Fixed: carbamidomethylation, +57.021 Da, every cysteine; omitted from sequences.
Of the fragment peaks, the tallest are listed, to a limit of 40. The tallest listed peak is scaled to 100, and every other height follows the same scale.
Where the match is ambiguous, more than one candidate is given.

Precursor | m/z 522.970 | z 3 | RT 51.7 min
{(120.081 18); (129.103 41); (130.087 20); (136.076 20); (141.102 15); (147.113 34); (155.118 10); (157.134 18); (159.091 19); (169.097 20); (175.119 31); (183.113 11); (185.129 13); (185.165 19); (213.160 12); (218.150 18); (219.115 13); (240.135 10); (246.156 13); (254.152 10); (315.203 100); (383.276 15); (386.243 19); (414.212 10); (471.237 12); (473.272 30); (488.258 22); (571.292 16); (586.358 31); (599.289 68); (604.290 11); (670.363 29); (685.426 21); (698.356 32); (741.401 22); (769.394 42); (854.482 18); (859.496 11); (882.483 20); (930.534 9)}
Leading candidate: REQGQVALVLSAPAK - 99%
Mods: none | Formula: C68H119N21O21 | Calculated monoisotopic mass: 1565.8889 Da | Cleavages seen: 12 of 14 | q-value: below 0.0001 | Source protein: Bifunctional aspartokinase/homoserine dehydrogenase (thrA, B1VJ39) | Residues the ladder does not order: R1-Q3
Fragment ions:
{(120.081 18) = unassigned; (129.103 41) = y1-H2O; (130.087 20) = y1-NH3; (136.076 20) = unassigned; (141.102 15) = int AP-CO; (147.113 34) = y1; (155.118 10) = unassigned; (157.134 18) = int AL-CO; (159.091 19) = unassigned; (169.097 20) = int AP; (175.119 31) = unassigned; (183.113 11) = unassigned; (185.129 13) = int AL; (185.165 19) = int LV-CO; (213.160 12) = int LV; (218.150 18) = y2; (219.115 13) = unassigned; (240.135 10) = int APA; (246.156 13) = unassigned; (254.152 10) = unassigned; (315.203 100) = y3; (383.276 15) = unassigned; (386.243 19) = y4; (414.212 10) = b3; (471.237 12) = b4; (473.272 30) = y5; (488.258 22) = unassigned; (571.292 16) = a5; (586.358 31) = y6; (599.289 68) = b5; (604.290 11) = unassigned; (670.363 29) = a6; (685.426 21) = y7; (698.356 32) = b6; (741.401 22) = a7; (769.394 42) = b7; (854.482 18) = a8; (859.496 11) = unassigned; (882.483 20) = b8; (930.534 9) = unassigned}

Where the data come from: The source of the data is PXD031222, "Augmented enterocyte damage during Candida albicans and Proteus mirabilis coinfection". Organisms in this study: Candida albicans and Proteus mirabilis HI4320. The protease here was trypsin. Instrument: Q Exactive HF.